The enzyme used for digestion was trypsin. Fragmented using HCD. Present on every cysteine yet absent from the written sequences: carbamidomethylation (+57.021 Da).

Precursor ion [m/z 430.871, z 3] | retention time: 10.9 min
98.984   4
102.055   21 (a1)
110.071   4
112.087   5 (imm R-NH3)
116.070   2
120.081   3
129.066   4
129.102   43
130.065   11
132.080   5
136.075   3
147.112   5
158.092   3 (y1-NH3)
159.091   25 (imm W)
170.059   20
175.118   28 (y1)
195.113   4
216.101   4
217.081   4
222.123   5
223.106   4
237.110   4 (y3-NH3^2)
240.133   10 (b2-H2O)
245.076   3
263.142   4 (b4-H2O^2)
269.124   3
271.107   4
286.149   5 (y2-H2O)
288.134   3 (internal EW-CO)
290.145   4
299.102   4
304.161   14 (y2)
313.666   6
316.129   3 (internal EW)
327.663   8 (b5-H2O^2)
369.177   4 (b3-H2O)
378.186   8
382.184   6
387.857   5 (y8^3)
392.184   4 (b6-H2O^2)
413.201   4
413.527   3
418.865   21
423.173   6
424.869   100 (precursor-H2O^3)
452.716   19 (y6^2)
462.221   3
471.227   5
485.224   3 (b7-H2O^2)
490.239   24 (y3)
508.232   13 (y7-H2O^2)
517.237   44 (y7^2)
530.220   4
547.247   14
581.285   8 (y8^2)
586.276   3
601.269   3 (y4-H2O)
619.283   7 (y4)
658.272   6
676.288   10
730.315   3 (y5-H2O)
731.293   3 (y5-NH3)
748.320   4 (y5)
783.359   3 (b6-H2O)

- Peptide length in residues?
  9 amino acid residues.

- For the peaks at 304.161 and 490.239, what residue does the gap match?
  A gap of 186.078 fits tryptophan (W), residue mass 186.079.

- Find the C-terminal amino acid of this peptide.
  Arginine (R).

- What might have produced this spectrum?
  1. EKEREEWER, probability 0.90